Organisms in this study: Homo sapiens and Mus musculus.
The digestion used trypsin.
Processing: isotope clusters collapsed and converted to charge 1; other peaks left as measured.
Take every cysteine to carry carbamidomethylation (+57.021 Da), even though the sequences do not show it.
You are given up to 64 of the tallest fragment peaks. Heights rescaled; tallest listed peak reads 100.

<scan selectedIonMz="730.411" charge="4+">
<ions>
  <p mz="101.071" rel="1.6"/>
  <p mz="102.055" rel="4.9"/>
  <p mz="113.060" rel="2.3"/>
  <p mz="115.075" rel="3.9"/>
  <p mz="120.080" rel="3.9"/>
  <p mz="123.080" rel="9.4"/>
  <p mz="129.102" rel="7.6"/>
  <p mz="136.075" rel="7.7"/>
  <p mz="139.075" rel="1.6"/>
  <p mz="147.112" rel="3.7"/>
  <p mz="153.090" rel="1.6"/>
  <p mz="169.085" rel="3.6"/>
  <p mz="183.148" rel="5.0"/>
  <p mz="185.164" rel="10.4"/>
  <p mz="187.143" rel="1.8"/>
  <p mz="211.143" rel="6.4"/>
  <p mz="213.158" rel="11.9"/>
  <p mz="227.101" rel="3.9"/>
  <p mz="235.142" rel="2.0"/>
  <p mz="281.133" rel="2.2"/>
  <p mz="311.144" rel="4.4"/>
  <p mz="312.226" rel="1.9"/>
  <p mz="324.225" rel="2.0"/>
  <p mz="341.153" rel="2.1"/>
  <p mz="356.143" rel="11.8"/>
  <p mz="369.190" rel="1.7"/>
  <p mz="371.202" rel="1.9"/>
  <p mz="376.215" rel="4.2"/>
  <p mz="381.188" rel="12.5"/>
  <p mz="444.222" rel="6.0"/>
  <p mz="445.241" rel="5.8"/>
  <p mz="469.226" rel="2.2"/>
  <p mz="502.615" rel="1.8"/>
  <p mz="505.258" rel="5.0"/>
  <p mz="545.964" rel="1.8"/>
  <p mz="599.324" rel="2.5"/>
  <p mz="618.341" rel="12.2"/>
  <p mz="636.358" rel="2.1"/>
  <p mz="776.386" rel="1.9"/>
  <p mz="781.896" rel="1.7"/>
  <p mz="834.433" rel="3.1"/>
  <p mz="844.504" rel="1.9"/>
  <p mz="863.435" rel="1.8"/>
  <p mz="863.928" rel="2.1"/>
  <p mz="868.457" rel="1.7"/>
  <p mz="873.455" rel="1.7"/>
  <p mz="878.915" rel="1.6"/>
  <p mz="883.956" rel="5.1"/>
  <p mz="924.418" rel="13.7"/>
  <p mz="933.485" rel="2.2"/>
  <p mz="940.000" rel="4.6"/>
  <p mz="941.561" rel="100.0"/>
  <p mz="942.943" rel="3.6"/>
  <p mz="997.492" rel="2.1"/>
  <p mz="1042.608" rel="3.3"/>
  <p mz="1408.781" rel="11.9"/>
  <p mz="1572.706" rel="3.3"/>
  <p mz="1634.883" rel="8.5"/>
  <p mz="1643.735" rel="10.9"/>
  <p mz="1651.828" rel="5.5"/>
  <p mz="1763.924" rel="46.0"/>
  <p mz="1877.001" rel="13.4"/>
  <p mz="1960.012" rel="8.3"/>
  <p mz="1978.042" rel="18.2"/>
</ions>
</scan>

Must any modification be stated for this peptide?
No, none to report.

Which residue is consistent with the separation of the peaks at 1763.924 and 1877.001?
The gap amounts to 113.077; the matching residue is leucine or isoleucine (L/I) at residue mass 113.084.

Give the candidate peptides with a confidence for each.
1. VLVAQHDAYKGLLPEELTPLILETQK (99%)

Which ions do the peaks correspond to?
- 147.112: y1 +K
- 376.215: y3 +TQ
- 505.258: y4 +E
- 618.341: y5 +L
- 844.504: y7 +LI
- 941.561: y8 +P
- 1042.608: y9 +T
- 213.158: b2 +VL
- 312.226: b3 +V
- 834.433: b8
- 997.492: b9 +Y
- 1408.781: b13
- 502.615: b14(3+) +P
- 1634.883: b15 +E
- 1763.924: b16 +E
- 1877.001: b17 +L
- 1978.042: b18 +T
- 129.102: y1-H2O
- 873.455: b16-H2O(2+)
- 1960.012: b18-H2O
- 185.164: a2
- 183.148: int. LP-CO
- 211.143: int. LP
- 227.101: int. PE
- 324.225: int. LLP
- 356.143: int. PEE
- 469.226: int. LPEE
- 101.071: immonium Q
- 102.055: immonium E
- 136.075: immonium Y